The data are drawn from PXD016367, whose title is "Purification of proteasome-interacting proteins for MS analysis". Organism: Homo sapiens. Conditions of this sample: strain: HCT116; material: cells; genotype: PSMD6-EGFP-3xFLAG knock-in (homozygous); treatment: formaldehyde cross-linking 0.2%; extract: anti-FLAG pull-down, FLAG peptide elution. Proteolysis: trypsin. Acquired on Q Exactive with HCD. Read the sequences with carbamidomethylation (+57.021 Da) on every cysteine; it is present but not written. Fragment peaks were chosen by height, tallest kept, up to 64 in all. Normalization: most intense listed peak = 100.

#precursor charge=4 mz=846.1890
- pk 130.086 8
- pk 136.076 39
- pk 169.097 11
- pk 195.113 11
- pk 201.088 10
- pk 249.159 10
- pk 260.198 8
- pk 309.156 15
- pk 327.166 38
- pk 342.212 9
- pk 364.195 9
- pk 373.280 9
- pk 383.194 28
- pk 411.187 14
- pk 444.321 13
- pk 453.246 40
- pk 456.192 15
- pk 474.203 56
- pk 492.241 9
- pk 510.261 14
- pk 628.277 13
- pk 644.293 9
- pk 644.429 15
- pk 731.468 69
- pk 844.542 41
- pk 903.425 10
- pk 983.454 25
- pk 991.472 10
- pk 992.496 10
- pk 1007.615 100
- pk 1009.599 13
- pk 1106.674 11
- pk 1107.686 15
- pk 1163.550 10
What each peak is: y1-NH3+ 130.09, imm(Y) 136.08, AP internal 169.10, b2-H2O+ 195.11, AE internal 201.09, y2+ 260.20, b4-H2O+ 309.16, b4+ 327.17, y3+ 373.28, PAVD internal 383.19, PPTD internal 411.19, y4+ 444.32, PGLGQ internal 453.25, b5-H2O+ 456.19, b5+ 474.20, b7+ 628.28, y6+ 644.43, y7+ 731.47, y8+ 844.54, b11+ 983.45, y9+ 1007.62, y10+ 1106.67, y10+ isotope 1107.69
Match: [+42.0106]-LGGGM[+15.9949]PGLGQGPPTDAPAVDTAEQVYISSLALLK (40%)
Precursor neutral mass: 3380.727 Da